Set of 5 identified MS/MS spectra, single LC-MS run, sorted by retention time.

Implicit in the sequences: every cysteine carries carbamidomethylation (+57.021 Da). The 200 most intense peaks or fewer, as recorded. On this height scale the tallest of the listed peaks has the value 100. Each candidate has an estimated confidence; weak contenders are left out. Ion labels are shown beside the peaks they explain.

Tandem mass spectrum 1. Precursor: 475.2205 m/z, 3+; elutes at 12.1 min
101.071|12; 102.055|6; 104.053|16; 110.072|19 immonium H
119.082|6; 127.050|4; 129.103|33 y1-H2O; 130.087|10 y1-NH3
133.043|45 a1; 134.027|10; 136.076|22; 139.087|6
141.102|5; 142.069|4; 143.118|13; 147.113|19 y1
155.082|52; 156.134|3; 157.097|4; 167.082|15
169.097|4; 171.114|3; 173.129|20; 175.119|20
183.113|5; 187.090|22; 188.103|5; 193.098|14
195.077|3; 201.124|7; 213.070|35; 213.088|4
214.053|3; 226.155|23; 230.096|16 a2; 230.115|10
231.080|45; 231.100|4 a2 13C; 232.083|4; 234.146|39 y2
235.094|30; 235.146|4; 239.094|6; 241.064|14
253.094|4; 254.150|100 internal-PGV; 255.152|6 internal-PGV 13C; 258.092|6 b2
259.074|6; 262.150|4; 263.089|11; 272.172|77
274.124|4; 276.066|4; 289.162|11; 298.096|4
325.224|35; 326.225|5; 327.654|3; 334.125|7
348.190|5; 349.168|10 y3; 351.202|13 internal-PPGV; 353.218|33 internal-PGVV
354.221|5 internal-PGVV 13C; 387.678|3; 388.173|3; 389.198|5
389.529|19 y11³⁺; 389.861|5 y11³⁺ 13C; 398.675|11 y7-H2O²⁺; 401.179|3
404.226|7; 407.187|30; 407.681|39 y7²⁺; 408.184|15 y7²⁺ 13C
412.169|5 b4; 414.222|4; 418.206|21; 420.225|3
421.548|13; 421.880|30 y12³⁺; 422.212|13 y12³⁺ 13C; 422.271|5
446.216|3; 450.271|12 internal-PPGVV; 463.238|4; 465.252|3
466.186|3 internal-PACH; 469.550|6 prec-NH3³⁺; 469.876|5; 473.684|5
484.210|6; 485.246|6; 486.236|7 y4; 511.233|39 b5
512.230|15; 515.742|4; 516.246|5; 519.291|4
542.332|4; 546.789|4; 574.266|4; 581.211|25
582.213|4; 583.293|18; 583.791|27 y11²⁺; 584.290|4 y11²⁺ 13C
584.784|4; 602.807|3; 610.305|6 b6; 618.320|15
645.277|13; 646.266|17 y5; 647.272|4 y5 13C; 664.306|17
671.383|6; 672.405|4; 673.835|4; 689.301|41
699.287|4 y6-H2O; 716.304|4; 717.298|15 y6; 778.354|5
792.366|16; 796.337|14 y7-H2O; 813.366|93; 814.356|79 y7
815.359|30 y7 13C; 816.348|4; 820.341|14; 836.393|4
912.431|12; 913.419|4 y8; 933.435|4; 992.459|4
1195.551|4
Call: CPPGVVPACHN(+0.98)SK [0.99]
Molecular formula: C59H94N18O19S2
Monoisotopic mass: 1422.6384 Da
Mass error: +0.9 ppm
Explained intensity: 40%
Precursor neutral mass: 1422.640 Da
Stretches of unproven order: P3-G4

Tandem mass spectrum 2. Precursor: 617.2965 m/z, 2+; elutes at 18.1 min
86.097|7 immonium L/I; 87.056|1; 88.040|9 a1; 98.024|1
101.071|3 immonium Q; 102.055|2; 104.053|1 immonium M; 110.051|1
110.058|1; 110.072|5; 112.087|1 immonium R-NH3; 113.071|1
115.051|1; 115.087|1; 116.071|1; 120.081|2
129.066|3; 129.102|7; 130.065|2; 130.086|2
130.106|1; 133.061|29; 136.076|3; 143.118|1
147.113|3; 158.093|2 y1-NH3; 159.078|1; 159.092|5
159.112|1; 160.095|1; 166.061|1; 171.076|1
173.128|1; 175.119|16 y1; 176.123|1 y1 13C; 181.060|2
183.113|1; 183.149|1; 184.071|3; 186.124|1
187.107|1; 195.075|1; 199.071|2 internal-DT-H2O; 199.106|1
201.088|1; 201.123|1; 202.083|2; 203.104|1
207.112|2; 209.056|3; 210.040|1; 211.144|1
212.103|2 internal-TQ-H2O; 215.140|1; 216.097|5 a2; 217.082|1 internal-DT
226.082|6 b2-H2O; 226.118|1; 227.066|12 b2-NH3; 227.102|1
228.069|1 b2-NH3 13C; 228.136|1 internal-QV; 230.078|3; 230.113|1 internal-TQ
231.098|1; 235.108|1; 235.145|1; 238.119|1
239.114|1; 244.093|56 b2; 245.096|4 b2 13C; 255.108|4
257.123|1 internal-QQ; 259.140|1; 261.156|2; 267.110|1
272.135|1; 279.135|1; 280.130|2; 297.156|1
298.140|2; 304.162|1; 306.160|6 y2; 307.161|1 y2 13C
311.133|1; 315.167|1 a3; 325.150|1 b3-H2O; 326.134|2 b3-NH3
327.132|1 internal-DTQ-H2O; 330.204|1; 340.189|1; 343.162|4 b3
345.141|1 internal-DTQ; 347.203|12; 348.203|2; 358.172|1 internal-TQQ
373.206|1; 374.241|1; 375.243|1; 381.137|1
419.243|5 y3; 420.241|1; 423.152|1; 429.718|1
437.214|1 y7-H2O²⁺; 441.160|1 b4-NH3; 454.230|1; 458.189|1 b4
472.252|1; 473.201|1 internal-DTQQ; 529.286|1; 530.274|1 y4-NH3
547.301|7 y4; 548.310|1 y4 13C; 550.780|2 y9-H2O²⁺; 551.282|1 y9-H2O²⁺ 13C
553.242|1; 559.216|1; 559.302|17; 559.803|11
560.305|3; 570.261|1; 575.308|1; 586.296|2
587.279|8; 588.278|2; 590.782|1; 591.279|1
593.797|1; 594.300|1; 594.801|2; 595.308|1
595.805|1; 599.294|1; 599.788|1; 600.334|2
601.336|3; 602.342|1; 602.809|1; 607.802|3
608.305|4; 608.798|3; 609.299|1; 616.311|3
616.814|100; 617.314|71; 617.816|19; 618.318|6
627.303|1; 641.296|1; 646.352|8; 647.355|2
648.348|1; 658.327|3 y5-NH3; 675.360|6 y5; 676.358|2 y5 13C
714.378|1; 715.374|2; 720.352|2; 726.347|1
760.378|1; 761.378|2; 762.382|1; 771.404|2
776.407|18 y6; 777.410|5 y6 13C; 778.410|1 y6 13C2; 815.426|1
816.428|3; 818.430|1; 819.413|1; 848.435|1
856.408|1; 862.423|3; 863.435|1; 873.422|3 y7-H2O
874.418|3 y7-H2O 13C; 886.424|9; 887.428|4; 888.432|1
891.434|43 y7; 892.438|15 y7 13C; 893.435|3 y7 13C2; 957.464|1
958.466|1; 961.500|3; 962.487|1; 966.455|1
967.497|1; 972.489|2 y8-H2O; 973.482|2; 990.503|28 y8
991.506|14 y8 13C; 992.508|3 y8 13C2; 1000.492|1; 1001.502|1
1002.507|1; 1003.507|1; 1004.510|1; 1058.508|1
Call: DQVDTQQLMR [0.99]
Molecular formula: C49H84N16O19S
Monoisotopic mass: 1232.5819 Da
Mass error: -2.8 ppm
Explained intensity: 40%
Precursor neutral mass: 1232.578 Da
Stretches of unproven order: D1-Q2
Probable second peptide in the scan: NDWTNPEINK/2 at m/z 615.79, with 147.113 (y1), 230.078 (b2), 261.156 (y2), 374.241 (y3), 600.334 (y5), 714.378 (y6), 815.426 (y7), 1001.502 (y8)

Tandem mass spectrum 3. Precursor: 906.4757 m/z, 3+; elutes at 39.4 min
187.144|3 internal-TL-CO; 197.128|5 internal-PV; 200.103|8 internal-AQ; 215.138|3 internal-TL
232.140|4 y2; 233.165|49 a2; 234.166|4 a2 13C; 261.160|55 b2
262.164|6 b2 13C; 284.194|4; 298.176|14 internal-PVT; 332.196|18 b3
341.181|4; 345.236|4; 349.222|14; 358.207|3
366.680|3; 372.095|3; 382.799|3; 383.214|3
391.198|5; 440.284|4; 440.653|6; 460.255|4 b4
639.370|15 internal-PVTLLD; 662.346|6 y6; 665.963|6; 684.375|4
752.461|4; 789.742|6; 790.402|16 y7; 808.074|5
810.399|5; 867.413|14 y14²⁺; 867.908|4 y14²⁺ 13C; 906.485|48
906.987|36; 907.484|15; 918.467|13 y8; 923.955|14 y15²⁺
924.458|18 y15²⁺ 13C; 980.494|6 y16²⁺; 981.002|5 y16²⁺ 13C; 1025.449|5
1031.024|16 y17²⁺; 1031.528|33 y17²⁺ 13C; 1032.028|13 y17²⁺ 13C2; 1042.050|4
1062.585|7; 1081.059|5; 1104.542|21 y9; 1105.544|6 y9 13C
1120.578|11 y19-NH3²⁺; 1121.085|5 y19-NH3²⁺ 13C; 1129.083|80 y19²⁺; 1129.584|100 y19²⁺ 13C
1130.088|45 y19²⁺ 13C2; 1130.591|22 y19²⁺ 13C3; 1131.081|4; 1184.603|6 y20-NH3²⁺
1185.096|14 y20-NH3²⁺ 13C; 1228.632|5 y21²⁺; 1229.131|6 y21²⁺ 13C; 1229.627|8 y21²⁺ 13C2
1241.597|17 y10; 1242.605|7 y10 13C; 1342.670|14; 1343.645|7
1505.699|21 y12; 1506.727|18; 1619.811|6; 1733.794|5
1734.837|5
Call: FLAQPVTLLDIYTHWQQTSELGR isolated at M+1 [0.90]
Molecular formula: C125H190N32O36
Monoisotopic mass: 2715.4021 Da
Explained intensity: 73%
Precursor neutral mass: 2716.405 Da (M+1 peak)
Stretches of unproven order: F1-L2, P5-V6, D10-I11, Y12-T13, T18-L21, G22-R23

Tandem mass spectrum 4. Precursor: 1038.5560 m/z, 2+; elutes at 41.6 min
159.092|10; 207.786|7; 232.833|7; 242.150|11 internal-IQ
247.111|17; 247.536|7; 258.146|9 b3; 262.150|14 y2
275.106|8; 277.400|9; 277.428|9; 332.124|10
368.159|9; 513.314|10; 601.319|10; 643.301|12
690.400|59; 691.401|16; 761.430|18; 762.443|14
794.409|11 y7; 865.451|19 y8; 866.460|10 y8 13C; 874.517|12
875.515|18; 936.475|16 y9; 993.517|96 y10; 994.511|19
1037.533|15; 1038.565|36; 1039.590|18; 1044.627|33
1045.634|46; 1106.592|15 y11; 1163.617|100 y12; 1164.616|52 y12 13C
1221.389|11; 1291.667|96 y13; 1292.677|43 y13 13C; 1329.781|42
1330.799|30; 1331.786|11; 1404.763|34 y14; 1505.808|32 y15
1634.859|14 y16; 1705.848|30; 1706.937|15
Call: VGTLAETIQGLGAASAQFVSR [0.99]
Molecular formula: C90H150N26O30
Monoisotopic mass: 2075.1011 Da
Mass error: -1.8 ppm
Explained intensity: 50%
Precursor neutral mass: 2075.097 Da
Stretches of unproven order: V1-T3, L4-A5, S15-V19, S20-R21

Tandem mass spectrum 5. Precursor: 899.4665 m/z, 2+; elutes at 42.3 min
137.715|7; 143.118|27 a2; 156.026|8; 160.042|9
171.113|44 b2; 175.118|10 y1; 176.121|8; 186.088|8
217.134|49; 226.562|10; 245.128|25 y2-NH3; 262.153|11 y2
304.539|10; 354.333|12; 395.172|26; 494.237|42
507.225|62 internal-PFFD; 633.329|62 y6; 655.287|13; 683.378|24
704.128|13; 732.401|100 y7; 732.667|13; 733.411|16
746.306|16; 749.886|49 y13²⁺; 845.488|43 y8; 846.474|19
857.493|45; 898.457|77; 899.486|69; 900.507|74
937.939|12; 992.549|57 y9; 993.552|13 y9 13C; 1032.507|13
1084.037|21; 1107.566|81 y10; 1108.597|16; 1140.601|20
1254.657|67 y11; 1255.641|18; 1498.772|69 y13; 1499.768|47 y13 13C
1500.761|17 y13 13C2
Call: GLEPFFDFIVSINGSR [0.99]
Molecular formula: C84H124N20O24
Monoisotopic mass: 1796.9097 Da
Mass error: +4.8 ppm
Explained intensity: 54%
Precursor neutral mass: 1796.918 Da
Stretches of unproven order: G1-L2, P4-F5, S11-G14

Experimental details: The sample originates from Homo sapiens. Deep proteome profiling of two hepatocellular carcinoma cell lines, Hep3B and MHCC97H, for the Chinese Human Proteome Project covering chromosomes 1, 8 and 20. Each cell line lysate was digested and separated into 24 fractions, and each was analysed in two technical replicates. Conditions of this sample: run type: fraction series; strain: Hep3B; material: cells; health: hepatocellular carcinoma; method: Q Exactive, data-dependent LC-MS/MS; fraction: fraction 21. Fragmentation by HCD.